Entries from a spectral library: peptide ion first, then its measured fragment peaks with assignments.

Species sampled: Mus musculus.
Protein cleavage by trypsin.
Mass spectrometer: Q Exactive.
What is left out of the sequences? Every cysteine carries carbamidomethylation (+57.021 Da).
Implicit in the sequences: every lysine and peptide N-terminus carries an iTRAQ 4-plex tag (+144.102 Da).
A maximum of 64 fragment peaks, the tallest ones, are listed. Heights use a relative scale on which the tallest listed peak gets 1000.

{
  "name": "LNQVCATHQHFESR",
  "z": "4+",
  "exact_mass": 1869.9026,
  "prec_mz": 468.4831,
  "mz": [101.071,110.071,120.081,133.043,145.108,155.093,158.093,163.120,175.119,183.113,195.088,204.080,211.119,221.104,230.198,232.075,239.114,245.124,246.157,248.114,249.098,258.193,262.151,266.125,269.162,274.152,277.675,285.135,291.215,333.123,367.173,372.237,387.236,389.263,391.194,393.189,393.681,396.166,402.247,420.258,453.205,470.182,470.723,472.301,483.269,487.208,500.296,521.246,537.328,538.263,551.299,556.766,598.240,599.364,636.781,658.295,664.384,675.322,785.370,786.356,793.430,803.380,940.440,1041.488],
  "intensity": [75,692,153,298,198,101,88,196,287,116,75,203,66,113,75,103,201,93,90,113,198,223,755,252,559,141,204,104,297,89,83,419,68,889,229,86,69,101,67,110,146,90,211,317,124,81,1000,117,75,441,186,70,72,124,100,69,201,823,116,198,325,591,195,101],
  "assignment": ["Q immonium","H immonium","F immonium","C(cam) immonium","intact tag","","y1-NH3","","y1","","","internal-CA-CO","internal-TH-CO","internal-TH-H2O","a1","internal-CA","internal-TH","y2-NH3","","","","b1","y2","internal-HQ","","","","internal-HF","","internal-CAT","internal-THQ","b2","","","y3","y6-H2O 2+","y6-NH3 2+","","","","","internal-CATH","y7 2+","a3","b3-NH3","","b3","y8 2+","","y4","","y9 2+","","b4","y10 2+","y5-NH3","","y5","y6-H2O","y6-NH3","","y6","y7","y8"]
}
Posterior probability: 99%

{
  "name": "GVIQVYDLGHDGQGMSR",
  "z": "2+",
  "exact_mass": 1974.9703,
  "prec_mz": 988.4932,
  "mz": [100.677,102.703,106.743,108.146,110.071,112.320,113.260,120.594,130.933,132.597,138.055,145.108,155.863,157.731,159.841,162.053,174.135,175.119,178.198,199.264,202.130,227.008,253.093,262.151,273.204,291.214,301.199,305.020,310.114,315.214,386.288,414.283,423.200,428.300,431.310,450.214,454.276,461.321,514.347,542.342,560.388,584.388,613.413,618.268,635.292,641.413,645.347,750.319,779.615,887.380,919.502,944.398,1057.486,1172.506,1335.570,1434.645],
  "intensity": [22,22,22,23,69,24,26,27,31,28,59,66,32,32,34,36,82,152,52,36,392,36,59,47,439,173,933,42,56,59,248,546,40,140,125,56,103,106,95,625,68,106,50,54,1000,109,48,84,49,59,109,121,381,111,186,133],
  "assignment": ["","","","","H immonium","","","","","","","intact tag","","","","","a1","y1","","","b1","","internal-HD","y2","a2","","b2","","internal-GHD","","a3","b3","internal-DLGH","","","y4","","","a4","b4","","","a5","y6-NH3","y6","b5","","y7","","y8","b7","y9","y10","y11","y12","y13"]
}
Posterior probability: 99%

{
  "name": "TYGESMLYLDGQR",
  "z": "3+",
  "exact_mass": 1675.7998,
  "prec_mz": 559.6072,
  "mz": [101.071,104.053,110.071,119.049,120.081,136.076,145.109,158.092,175.119,186.087,190.053,201.123,217.135,218.161,229.118,246.157,249.159,269.124,277.155,286.153,291.215,303.178,325.160,326.145,343.172,360.198,404.299,409.219,441.172,458.198,460.217,466.243,475.225,554.240,564.326,567.289,571.282,573.334,588.310,593.277,595.284,652.308,654.322,662.303,664.306,667.319,668.326,680.311,681.316,682.316,701.373,702.380,734.346,751.373,767.347,777.338,785.362,793.346,795.347,812.357,813.357,864.457,898.444,926.441],
  "intensity": [24,148,45,35,39,811,69,44,245,39,26,26,24,54,28,126,231,27,67,36,97,27,55,70,76,1000,30,90,27,85,30,124,592,55,29,61,41,22,655,28,416,36,86,38,609,30,37,36,48,871,34,63,36,752,59,48,145,25,388,26,384,149,30,194],
  "assignment": ["Q immonium","M immonium","","","","Y immonium","intact tag","y1-NH3","y1","internal-GQ","","internal-LD-CO","","a1","internal-LD","b1","internal-LY-CO","","internal-LY","y2-NH3","","y2","","","y3-NH3","y3","","b2","","y4-NH3","","b3","y4","","","a4","y5-NH3","","y5","","b4","","a5","","b5-H2O","","","","","b5","","","y6-NH3","y6","","","a6","","b6-H2O","","b6","y7","a7","b7"]
}
Posterior probability: 99%

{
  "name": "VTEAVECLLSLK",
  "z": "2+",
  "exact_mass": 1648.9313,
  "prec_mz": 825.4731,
  "mz": [110.071,120.081,133.043,136.076,145.108,159.092,175.119,216.182,228.183,231.097,244.177,246.127,272.070,274.122,290.080,291.215,300.155,301.199,302.134,312.155,327.215,345.225,385.154,387.207,389.149,401.203,403.164,404.299,413.239,415.242,430.242,432.220,446.273,456.258,462.283,473.319,474.268,484.276,486.280,491.331,517.311,527.295,545.306,599.349,604.415,616.382,644.374,717.500,773.417,842.438,877.530,905.453,933.447,954.436,955.523,988.562,1006.573,1046.533,1053.506,1105.641,1176.680,1305.721,1406.769,1505.836],
  "intensity": [45,43,44,59,517,159,153,220,48,55,328,62,42,68,91,813,42,43,109,57,45,126,62,52,69,63,98,462,52,70,96,131,122,68,92,64,648,41,98,754,60,43,1000,56,326,54,332,160,297,127,212,42,153,58,42,64,254,52,71,142,109,53,101,79],
  "assignment": ["","","C(cam) immonium","","intact tag","","","a1","","internal-TE","b1","internal-CL-CO","internal-EC-H2O","internal-CL","internal-EC","y1","internal-EAV","","internal-TEA","","b2-H2O","b2","internal-ECL-H2O","internal-CLL","internal-VEC","internal-TEAV","internal-ECL","y2","","","","","a3","b3-H2O","","y3-H2O","b3","","","y3","a4","b4-H2O","b4","","y4","a5","b5","y5","b6","","y6","a7","b7","","","y7-H2O","y7","b8","","y8","y9","y10","y11",""]
}
Posterior probability: 99%

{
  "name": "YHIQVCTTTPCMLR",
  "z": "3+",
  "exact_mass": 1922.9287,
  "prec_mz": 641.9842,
  "mz": [101.071,110.071,133.043,145.109,158.093,169.134,171.077,175.119,183.113,185.092,200.140,209.122,230.096,242.150,258.091,271.176,274.188,275.081,279.662,288.175,288.202,291.215,292.079,308.173,327.112,329.695,338.667,342.689,343.691,370.715,378.206,379.228,389.131,393.225,417.237,419.246,427.736,445.232,459.242,482.225,502.216,530.322,558.317,561.300,562.248,575.343,579.275,584.232,585.318,658.351,659.302,676.328,686.375,733.349,755.406,777.375,785.444,834.397,878.424,935.444,951.528,979.471,1139.502,1238.570],
  "intensity": [145,72,217,74,47,65,47,307,48,123,49,50,67,53,215,50,328,48,60,226,47,55,47,105,53,223,172,50,893,84,77,78,197,160,108,97,87,880,45,79,73,93,474,44,45,64,221,48,56,121,200,1000,496,119,237,238,166,54,305,67,143,304,214,59],
  "assignment": ["Q immonium","H immonium","C(cam) immonium","intact tag","y1-NH3","","","y1","","","","","internal-PC-CO","internal-IQ","internal-PC","y2-NH3","","","b3 2+","","y2","","internal-CM","b1","","","y5 2+","","b4 2+","","","","internal-PCM","b5 2+","a2","y3","","b2","","","internal-PCML","a3","b3","","y4-NH3","","y4","","","","y5-NH3","y5","b4","","","y6","b5","","y7","","","y8","y9","y10"]
}
Posterior probability: 99%

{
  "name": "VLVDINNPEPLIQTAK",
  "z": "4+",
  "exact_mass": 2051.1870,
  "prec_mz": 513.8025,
  "mz": [101.071,110.071,120.081,136.076,145.109,163.119,175.119,183.149,185.092,199.108,211.144,212.103,213.087,227.103,228.183,244.177,287.177,291.215,302.194,307.093,324.155,324.228,334.193,334.695,348.190,357.262,362.252,388.267,401.263,404.299,428.336,437.239,438.283,445.291,448.254,448.787,454.278,456.330,457.795,463.300,472.289,517.383,552.788,555.338,556.320,558.315,561.302,571.357,573.348,574.332,591.358,609.828,684.442,686.432,695.375,696.374,704.444,729.464,798.485,895.501,896.484,912.528,914.590,1121.596],
  "intensity": [76,153,167,98,168,60,45,243,50,136,269,52,91,226,45,127,117,883,54,59,106,64,86,93,63,197,456,49,125,242,51,90,68,54,51,73,109,234,55,495,71,67,75,51,159,87,141,1000,133,268,155,52,206,75,44,53,84,106,243,100,52,168,89,56],
  "assignment": ["Q immonium","","","","intact tag","","","internal-PL-CO","","internal-PE-CO","internal-PL","internal-NP","","internal-PE","","b1","y4-H2O 2+","y1","","","internal-PEP","internal-PLI","","","","b2","y2","","","","a3","internal-PEPL","","y3-H2O","","y7-H2O 2+","","b3","y7 2+","y3","","","","","","","","b4","y4-H2O","y4-NH3","y4","","b5","y5-H2O","","","y5","","b6","b7-NH3","","b7","","b9-NH3"]
}
Posterior probability: 99%